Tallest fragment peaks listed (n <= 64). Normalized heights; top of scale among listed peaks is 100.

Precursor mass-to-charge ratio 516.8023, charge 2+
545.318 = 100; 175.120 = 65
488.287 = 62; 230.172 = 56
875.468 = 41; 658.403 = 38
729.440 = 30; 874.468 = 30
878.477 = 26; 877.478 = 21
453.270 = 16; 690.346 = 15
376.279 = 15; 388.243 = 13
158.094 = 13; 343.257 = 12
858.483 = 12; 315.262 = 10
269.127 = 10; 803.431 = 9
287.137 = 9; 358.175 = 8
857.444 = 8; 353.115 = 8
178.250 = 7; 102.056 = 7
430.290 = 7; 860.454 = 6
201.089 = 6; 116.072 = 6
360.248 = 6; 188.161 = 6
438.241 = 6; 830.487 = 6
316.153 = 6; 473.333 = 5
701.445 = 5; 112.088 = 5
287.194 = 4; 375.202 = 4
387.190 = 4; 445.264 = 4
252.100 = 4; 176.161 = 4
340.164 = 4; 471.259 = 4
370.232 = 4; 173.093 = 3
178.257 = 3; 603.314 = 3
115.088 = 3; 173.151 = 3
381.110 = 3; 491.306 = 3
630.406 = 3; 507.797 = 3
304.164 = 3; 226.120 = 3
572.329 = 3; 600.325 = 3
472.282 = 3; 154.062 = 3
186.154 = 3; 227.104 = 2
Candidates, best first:
* [TMT6plex]-LSDIAER (0.99)
PTMs: a TMT 6/10/11-plex tag on the N-terminus; Calculated mass: 1031.5814 Da; Error: +8.4 ppm; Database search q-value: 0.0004
Peaks accounted for: 545.318 -> b3 | 175.120 -> y1 | 488.287 -> y4 | 230.172 -> whole tag | 658.403 -> b4 | 729.440 -> b5 | 690.346 -> y6 | 158.094 -> y1-NH3 | 343.257 -> b1 | 858.483 -> b6 | 315.262 -> a1 | 287.137 -> y2-NH3 | 358.175 -> y3-NH3 | 102.056 -> immonium E | 430.290 -> b2 | 201.089 -> internal-AE | 830.487 -> a6 | 316.153 -> internal-SDI | 701.445 -> a5 | 112.088 -> immonium R-NH3 | 375.202 -> y3 | 387.190 -> internal-SDIA | 471.259 -> y4-NH3 | 173.093 -> internal-AE-CO | 603.314 -> y5 | 630.406 -> a4 | 507.797 -> prec-H2O++ | 304.164 -> y2

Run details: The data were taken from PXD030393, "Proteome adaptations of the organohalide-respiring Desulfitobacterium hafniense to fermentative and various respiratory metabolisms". The sample was taken from Desulfitobacterium hafniense DCB-2. Conditions of this sample: strain: DCB-2; material: cells; extract: OFF-Gel peptide fraction; fraction: 02. The protein sample was treated with trypsin for digestion. MS instrument: Orbitrap Fusion Lumos | fragmentation: HCD.